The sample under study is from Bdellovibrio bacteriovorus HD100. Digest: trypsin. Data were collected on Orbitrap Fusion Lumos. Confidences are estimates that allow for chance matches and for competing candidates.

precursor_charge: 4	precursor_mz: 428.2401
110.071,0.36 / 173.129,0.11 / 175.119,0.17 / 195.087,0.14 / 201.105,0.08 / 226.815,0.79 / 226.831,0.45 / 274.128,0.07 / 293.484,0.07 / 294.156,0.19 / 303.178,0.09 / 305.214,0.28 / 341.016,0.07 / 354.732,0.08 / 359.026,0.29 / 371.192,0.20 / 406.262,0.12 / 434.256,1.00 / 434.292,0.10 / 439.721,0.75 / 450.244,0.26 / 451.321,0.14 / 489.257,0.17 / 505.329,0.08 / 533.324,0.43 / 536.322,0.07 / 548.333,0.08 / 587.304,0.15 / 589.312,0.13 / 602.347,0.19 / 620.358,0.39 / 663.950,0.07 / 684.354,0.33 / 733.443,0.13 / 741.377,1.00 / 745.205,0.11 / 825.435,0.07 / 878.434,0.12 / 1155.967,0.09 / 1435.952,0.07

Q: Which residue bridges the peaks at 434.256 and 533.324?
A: A residue mass of 99.068, that of valine (V), matches the observed gap of 99.068.

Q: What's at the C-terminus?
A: Arginine [R].

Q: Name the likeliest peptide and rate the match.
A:
* [TMTpro]-EVSLVHGPHFQR (99%)

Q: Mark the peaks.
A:
y1 +R	175.12
y2 +Q	303.18
y3 +F	450.24
y4 +H	587.30
y4++	294.16
y5 +P	684.35
y6 +G	741.38
y6++	371.19
y7 +H	878.43
y7++	439.72
y7+++	293.48
y8++ +V	489.26
y10++ +SL	589.31
b1 +[TMTpro]-E	434.26
b2 +V	533.32
b3 +S	620.36
b4 +L	733.44
b3-H2O	602.35
a1	406.26
a2	505.33
int HG	195.09
Imm-H	110.07
intact tag	305.21

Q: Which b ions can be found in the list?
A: b1, b2, b3 and b4.